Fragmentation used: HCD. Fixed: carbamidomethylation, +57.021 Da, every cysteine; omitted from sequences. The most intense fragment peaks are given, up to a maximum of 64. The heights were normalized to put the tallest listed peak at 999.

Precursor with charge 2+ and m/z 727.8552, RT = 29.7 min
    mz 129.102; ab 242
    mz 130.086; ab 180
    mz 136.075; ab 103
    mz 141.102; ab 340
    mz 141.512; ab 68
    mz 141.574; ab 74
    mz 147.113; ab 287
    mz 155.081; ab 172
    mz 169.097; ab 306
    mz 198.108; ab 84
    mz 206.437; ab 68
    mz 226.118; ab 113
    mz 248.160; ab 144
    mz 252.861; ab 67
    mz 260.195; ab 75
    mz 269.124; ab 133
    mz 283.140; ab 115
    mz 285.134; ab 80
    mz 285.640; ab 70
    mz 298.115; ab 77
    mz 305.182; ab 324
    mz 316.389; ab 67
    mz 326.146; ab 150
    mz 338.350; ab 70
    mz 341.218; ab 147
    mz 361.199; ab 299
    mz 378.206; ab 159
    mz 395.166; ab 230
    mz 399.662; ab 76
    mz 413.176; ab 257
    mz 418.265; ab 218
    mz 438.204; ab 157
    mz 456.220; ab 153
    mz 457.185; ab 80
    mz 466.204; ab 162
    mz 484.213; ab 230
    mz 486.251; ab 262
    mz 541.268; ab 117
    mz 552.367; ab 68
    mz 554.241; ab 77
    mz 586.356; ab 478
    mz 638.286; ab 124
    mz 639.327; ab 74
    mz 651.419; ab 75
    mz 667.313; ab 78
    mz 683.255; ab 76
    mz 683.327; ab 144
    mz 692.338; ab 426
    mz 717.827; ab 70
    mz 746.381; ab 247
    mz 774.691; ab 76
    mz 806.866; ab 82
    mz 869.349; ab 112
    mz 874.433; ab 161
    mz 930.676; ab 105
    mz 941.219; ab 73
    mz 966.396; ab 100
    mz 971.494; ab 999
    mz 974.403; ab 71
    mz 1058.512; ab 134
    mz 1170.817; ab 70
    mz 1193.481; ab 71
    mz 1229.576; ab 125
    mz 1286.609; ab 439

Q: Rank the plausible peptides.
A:
#1 APGGGGSPGACPALGTK [99%]

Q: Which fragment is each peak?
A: 129.102 is y1-H2O, 130.086 is y1-NH3, 141.102 is a2, 147.113 is y1, 155.081 is int PG, 169.097 is b2, 226.118 is b3, 248.160 is y2, 269.124 is int PGGG, 283.140 is b4, 305.182 is y3, 326.146 is int PGGGG, 413.176 is int PGGGGS, 418.265 is y4, 456.220 is a7, 466.204 is b7-H2O, 484.213 is b7, 486.251 is y10²⁺, 554.241 is int PGACPA, 586.356 is y6, 638.286 is b9, 683.327 is y16-H2O²⁺, 692.338 is y16²⁺, 746.381 is y7, 869.349 is b11, 874.433 is y9, 966.396 is b12, 971.494 is y10, 1058.512 is y11, 1229.576 is y14, 1286.609 is y15